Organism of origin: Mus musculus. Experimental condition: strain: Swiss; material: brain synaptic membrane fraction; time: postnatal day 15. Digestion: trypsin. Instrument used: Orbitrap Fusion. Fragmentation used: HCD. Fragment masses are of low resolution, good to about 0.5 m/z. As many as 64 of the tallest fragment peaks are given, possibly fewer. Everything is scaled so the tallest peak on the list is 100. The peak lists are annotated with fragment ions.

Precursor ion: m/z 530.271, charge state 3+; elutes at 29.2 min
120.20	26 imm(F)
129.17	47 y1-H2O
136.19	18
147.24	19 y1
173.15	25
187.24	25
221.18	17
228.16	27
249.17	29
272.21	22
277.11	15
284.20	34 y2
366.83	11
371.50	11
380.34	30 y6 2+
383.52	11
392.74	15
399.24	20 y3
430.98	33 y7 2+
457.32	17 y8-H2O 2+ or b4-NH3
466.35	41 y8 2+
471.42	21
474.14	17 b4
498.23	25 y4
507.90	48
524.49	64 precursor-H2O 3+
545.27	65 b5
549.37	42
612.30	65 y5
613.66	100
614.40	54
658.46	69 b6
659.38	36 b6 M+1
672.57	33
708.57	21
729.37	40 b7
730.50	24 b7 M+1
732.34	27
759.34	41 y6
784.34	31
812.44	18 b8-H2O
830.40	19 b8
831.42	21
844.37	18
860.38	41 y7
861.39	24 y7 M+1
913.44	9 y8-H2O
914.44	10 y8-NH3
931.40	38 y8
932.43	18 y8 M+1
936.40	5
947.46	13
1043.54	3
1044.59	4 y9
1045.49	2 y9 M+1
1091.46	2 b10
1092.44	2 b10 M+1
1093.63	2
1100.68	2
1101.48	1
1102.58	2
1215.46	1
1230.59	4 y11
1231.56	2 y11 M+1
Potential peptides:
  KTEDAIATFNVDHK, probability 0.99
Molecular formula: C69H109N19O24 | Intensity explained: 57% | From protein: Neuron navigator 3 (Nav3, Q80TN7) | Species: Mus musculus | Observed mass: 1587.791 Da | Order not fixed by the main ion series: K1-E3